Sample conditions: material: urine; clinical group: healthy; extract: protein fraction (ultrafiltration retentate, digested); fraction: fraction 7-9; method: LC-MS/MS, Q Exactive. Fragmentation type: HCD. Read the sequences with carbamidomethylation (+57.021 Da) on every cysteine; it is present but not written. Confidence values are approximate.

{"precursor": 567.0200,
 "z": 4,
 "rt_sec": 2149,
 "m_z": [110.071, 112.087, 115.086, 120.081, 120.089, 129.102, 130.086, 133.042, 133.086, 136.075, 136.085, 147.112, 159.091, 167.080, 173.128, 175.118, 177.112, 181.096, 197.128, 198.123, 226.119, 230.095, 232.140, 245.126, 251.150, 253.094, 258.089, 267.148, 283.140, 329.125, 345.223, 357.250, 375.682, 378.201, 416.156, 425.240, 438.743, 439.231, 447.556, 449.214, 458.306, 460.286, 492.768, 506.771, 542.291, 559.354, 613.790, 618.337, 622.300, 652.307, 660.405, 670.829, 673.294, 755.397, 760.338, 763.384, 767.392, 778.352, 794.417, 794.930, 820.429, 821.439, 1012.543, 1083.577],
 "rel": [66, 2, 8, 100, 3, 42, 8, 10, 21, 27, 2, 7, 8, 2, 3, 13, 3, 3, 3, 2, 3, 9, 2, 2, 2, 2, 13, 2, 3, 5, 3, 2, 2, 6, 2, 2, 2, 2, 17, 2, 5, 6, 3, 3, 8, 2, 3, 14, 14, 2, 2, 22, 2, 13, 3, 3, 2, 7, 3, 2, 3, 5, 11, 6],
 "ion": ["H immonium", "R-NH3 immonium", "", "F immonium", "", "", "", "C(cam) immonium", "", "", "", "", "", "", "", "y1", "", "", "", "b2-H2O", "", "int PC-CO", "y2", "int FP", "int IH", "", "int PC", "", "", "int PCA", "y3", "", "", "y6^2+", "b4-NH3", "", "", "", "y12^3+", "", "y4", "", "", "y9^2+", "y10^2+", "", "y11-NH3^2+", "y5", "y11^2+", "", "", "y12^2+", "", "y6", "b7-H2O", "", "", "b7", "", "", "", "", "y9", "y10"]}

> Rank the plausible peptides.
SKCGPTFFPCASGIHCIIGR (confidence 0.90)

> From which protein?
Low-density lipoprotein receptor class A domain-containing protein 3 (LDLRAD3, Q86YD5), residues 69 to 88.